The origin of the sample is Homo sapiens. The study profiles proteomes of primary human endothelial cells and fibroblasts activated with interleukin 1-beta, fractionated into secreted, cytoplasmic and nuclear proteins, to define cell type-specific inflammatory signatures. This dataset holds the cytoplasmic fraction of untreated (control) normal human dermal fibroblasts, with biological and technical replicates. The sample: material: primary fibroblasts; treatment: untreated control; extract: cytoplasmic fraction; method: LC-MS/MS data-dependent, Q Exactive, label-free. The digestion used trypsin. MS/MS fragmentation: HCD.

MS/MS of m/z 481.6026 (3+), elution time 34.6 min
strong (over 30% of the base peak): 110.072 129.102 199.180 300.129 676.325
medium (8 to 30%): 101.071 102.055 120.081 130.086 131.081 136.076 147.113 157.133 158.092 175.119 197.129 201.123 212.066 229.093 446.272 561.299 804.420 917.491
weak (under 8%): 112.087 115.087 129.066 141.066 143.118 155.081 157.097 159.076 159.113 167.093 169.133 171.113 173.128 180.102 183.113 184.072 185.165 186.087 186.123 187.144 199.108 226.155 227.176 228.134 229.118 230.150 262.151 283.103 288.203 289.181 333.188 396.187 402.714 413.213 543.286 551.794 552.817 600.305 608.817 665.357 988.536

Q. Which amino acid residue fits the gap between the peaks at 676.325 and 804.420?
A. With a residue mass of 128.095, lysine (K) matches the gap of 128.095.

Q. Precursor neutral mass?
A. 1441.786 Da, obtained as 3 × (m/z − 1.00728).

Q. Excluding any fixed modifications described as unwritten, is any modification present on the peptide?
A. Yes, report deamidation on N8.

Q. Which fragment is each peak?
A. imm(R-NH3) = 112.087, y1-NH3 = 158.092, y1 = 175.119, a2 = 199.180, b2 = 227.176, y2 = 262.151, internal NNA = 300.129, y3 = 333.188, y7²⁺ = 402.714, internal INNA = 413.213, y4 = 446.272, y5-H2O = 543.286, y10²⁺ = 551.794, y5 = 561.299, y11-NH3²⁺ = 600.305, y11²⁺ = 608.817, y12²⁺ = 665.357, y6 = 676.325, y7 = 804.420, y9 = 988.536

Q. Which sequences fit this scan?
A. LINNAIKN(+0.98)DLASR
Estimated probability: 99%

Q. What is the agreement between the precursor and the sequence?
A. Expected m/z 481.6036; deviation -2.0 ppm.

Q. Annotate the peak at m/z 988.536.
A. At m/z 988.536: y9, corresponding to the last 9 residues (AIKNDLASR), charge 1+.

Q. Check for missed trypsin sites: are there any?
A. Total missed: 1 (after K7).

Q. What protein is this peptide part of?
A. AP-2 complex subunit alpha-1 (AP2A1, O95782), residues 111 to 123; the same sequence is also encoded elsewhere (other genes: 1).